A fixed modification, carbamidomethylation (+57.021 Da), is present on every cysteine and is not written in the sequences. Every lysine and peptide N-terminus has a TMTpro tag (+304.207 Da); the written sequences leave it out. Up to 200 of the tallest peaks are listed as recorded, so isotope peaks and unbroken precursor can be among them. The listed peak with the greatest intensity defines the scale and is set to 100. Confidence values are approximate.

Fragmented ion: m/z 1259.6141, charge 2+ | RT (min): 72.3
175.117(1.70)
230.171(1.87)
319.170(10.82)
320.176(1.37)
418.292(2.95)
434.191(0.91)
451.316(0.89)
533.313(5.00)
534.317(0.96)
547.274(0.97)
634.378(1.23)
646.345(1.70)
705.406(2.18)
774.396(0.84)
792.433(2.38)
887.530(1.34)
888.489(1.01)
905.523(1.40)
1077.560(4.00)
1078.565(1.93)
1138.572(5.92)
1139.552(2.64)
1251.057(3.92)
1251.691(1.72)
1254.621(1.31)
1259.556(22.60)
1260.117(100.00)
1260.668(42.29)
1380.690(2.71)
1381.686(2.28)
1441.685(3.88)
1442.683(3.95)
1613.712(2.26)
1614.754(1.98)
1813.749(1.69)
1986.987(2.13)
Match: IDTASLGDSTDSYIEVLDGSR
How sure: 99%
Alternative assignments: none
Modified residues: only the fixed ones
Calculated monoisotopic mass: 2517.2407 Da
Mass error: -10.7 ppm
Explained intensity: 25%
Bond coverage: 14 of 20
Measured neutral mass: 2517.214 Da
Residues the ladder does not order: G7-D8, S9-D11, S12-Y13, I14-E15, G19-S20
Labelled peaks: 319.170 = y3 | 1138.572 = y10 | 533.313 = b2 | 1077.560 = b8 | 1442.683 = y13 iso1 | 1441.685 = y13 | 418.292 = b1 | 1380.690 = b11 | 792.433 = b5 | 1381.686 = b11 iso1 | 1613.712 = y15 | 705.406 = b4 | 1078.565 = b8 iso1 | 175.117 = y1 | 646.345 = y6 | 905.523 = b6 | 320.176 = y3 iso1 | 887.530 = b6-H2O | 634.378 = b3 | 888.489 = y8 | 547.274 = y5 | 534.317 = b2 iso1 | 434.191 = y4

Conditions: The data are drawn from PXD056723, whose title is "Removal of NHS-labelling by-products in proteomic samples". The study covers Homo sapiens and Bos taurus. The study develops a post-labelling treatment to reverse over-labelling of serine, threonine and tyrosine residues by NHS-ester isobaric (TMT) reagents, aiming to improve identification and quantitation. A BSA/casein digest was treated with methanol, ammonium hydroxide, hydroxylamine or methylamine, and TMTpro-labelled Expi293 human cell peptides were quenched with Tris, hydroxylamine or methylamine, then pooled and phospho-enriched to test compatibility with phosphopeptides. The sample: strain: Expi293; material: cell line tryptic peptides; treatment: Tris quench. Digestion was done with trypsin. Spectra from Orbitrap Ascend, fragmentation method HCD.